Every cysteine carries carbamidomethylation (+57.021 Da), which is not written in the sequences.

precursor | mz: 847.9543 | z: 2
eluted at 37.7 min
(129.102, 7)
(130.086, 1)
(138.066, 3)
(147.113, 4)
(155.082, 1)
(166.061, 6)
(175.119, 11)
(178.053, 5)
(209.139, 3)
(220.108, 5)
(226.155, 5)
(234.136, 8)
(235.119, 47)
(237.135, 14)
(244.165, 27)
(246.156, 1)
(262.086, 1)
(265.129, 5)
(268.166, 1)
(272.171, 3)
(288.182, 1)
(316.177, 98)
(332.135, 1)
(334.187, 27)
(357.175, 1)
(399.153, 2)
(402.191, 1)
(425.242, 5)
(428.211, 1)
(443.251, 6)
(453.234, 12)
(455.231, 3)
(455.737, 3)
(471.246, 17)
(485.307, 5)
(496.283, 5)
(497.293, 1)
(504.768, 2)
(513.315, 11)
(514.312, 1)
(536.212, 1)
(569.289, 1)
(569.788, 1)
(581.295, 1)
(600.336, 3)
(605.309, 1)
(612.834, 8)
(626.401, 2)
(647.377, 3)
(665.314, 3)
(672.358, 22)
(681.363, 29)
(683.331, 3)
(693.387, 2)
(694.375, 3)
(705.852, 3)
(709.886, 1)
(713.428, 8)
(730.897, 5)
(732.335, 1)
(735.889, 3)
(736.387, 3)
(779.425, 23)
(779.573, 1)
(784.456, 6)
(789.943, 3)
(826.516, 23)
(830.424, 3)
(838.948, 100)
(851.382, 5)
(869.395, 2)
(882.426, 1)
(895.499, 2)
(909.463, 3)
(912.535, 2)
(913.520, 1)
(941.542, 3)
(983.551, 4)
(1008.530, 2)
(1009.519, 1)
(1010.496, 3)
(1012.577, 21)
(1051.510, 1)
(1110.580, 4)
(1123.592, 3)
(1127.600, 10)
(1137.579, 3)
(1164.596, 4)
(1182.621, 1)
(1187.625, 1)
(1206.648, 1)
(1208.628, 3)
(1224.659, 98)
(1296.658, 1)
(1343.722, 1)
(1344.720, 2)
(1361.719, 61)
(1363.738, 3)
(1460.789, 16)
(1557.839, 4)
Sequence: HPVHPDADLSLPGLAR [almost certain, 99%]
Formula: C75H119N23O22 | Calculated mass: 1693.8900 Da | Backbone bonds with an ion: 13 of 15 | Protein: Oxidoreductase (FRAAL2452, Q0RMZ5) | Protein positions: 100-115 | Residues the ladder does not order: P12-L14
Annotated peaks: 838.948 (precursor-H2O++); 1224.659 (y(12)); 316.177 (b(3)-H2O); 1361.719 (y(13)); 235.119 (b(2)); 681.363 (y(13)++); 334.187 (b(3)); 826.516 (y(8)); 779.425 (y(15)++); 672.358 (y(13)-H2O++); 1012.577 (y(10)); 471.246 (b(4)); 1460.789 (y(14)); 237.135 (VH internal); 453.234 (b(4)-H2O); 513.315 (y(5)); 175.119 (y(1)); 1127.600 (y(11)); 612.834 (y(12)++); 713.428 (y(7)); 443.251 (a(4)); 851.382 (b(8)-H2O); 730.897 (y(14)++); 496.283 (y(5)-NH3); 1557.839 (y(15)); 1110.580 (y(11)-NH3); 941.542 (y(9)); 665.314 (b(6)-H2O); 683.331 (b(6)); 209.139 (VH-CO internal); 399.153 (PDAD internal); 626.401 (y(6)); 869.395 (b(8)); 1206.648 (y(12)-H2O); 246.156 (y(2)); 155.082 (PG internal); 268.166 (LPG internal)

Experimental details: The biological source of the sample is Frankia alni ACN14a. The sample: strain: ACN14a. Proteolysis: trypsin. Tandem mass spectra were obtained on Q Exactive.